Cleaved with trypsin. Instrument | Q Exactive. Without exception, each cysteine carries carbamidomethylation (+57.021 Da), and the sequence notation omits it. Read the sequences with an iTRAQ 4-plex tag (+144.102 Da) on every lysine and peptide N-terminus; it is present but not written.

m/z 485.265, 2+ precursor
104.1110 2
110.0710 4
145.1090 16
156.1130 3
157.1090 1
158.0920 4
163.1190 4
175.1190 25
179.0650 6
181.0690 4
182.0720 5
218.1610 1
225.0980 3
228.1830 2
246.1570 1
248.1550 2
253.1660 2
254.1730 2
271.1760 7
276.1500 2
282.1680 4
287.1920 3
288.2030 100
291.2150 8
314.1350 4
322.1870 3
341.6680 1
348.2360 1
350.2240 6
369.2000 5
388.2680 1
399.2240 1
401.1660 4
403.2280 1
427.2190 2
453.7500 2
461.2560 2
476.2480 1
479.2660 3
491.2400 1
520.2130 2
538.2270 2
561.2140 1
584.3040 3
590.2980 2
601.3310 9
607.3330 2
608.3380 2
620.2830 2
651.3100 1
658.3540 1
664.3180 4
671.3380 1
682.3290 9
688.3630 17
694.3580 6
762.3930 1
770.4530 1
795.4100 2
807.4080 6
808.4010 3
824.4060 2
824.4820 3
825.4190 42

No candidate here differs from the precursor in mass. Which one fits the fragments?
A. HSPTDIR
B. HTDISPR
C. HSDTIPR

HSPTDIR, listed as A.

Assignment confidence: high
Interpreted peaks: y2 288.2030, y1 175.1190, y6 688.3630, tag ion 145.1090, y5 601.3310, b5 682.3290, y2-NH3 271.1760, b2 369.2000, b1 282.1680, b5-H2O 664.3180, int. PTD 314.1350, imm(H) 110.0710, int. SPTD 401.1660, y1-NH3 158.0920, y5-NH3 584.3040, a1 254.1730, b6 795.4100, int. PTDI 427.2190, y6-NH3 671.3380, b5++ 341.6680, y1-H2O 157.1090, y3 403.2280